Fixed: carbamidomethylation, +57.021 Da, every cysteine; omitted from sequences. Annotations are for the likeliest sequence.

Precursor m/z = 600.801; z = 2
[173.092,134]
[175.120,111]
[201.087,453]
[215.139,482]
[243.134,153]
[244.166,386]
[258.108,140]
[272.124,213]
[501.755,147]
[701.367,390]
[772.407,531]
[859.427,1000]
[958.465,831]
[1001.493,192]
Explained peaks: 175.120 [y1], 701.367 [y7], 772.407 [y8], 958.465 [y10], 243.134 [b2], 215.139 [a2], 173.092 [int. EA-CO], 201.087 [int. EA], 258.108 [int. GEA]
ID: LEGEAVAQGGNR - highly likely, 90%
Modifications: none
Formula: C48H81N17O19
Theoretical neutral mass: 1199.5895 Da
Protein's organism: Pseudomonas aeruginosa
Stretches of unproven order: L1-E2, G3-E4, V6-N11

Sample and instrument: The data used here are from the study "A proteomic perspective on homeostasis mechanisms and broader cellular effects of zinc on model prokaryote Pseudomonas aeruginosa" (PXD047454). The sample under study is from Pseudomonas aeruginosa PAO1. Recorded for this sample: material: cells; medium: M9 minimal medium; time: 16 h (mid-log phase). Digestion was done with trypsin. Recorded on Q Exactive.